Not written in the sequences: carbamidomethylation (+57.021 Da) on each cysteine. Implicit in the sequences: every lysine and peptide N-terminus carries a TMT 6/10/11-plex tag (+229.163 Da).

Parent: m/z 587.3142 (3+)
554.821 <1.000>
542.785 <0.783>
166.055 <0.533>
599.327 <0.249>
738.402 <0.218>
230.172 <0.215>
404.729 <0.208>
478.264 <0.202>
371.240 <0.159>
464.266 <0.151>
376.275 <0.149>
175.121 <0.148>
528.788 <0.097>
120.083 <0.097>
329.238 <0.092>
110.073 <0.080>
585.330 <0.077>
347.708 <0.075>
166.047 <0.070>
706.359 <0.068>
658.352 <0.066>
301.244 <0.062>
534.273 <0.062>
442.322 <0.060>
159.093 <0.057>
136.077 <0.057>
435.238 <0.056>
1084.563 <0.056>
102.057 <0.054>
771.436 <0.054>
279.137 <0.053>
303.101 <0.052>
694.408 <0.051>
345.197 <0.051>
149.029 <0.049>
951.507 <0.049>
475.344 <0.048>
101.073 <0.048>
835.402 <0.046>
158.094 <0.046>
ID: VLHDNFEIVQGLM(+15.99) - confident
Modifications: oxidation on M13; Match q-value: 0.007; Protein match: Glyceraldehyde-3-phosphate dehydrogenase (D7RF64); Protein positions: 160-172; Peptide ends: one end was not made by the enzyme
Identified fragments: 110.073 -> imm H, 120.083 -> imm F, 166.055 -> y(1), 230.172 -> whole tag, 279.137 -> y(2), 301.244 -> a(1), 329.238 -> b(1), 347.708 -> b(4)++, 404.729 -> b(5)++, 442.322 -> b(2), 478.264 -> b(6)++, 534.273 -> b(7)-NH3++, 542.785 -> b(7)++, 599.327 -> b(8)++, 694.408 -> b(4), 1084.563 -> b(7)

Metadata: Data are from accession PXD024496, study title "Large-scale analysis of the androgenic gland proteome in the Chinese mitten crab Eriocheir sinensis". The sample under study is from Eriocheir sinensis. Conditions of this sample: material: androgenic gland. The sample was digested using trypsin. Fragmentation: HCD; instrument: Q Exactive HF.